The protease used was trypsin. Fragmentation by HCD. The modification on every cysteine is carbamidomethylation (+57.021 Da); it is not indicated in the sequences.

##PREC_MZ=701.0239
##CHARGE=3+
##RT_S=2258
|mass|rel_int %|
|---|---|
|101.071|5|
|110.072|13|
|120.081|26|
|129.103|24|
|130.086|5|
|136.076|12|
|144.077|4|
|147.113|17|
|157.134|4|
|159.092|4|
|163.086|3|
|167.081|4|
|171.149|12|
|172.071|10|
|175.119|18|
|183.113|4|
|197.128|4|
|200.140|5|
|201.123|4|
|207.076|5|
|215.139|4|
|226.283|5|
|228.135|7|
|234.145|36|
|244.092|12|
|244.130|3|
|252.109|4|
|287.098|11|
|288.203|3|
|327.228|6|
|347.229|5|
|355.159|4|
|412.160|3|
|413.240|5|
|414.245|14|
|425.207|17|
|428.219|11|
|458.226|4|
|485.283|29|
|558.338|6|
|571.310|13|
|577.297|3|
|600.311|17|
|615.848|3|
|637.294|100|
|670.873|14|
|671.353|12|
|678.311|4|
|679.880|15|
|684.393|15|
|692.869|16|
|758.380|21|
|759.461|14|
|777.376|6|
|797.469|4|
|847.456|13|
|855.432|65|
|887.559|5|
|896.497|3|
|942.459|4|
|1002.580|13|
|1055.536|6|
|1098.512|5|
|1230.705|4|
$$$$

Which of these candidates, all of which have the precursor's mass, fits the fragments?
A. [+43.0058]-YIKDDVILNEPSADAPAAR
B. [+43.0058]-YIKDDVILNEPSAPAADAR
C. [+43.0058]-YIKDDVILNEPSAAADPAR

Option A. Counting the matched b and y ions gives 12 for A, 10 for B and 10 for C.

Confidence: highly likely
Fragment ions: 136.076 (immonium Y) | 175.119 (y1) | 207.076 (b1) | 355.159 (int ADAP) | 414.245 (y4) | 428.219 (y9++) | 458.226 (int KDDV) | 485.283 (y5) | 600.311 (y6) | 671.353 (y7) | 678.311 (b5) | 758.380 (y8) | 777.376 (b6) | 855.432 (y9) | 1098.512 (y11)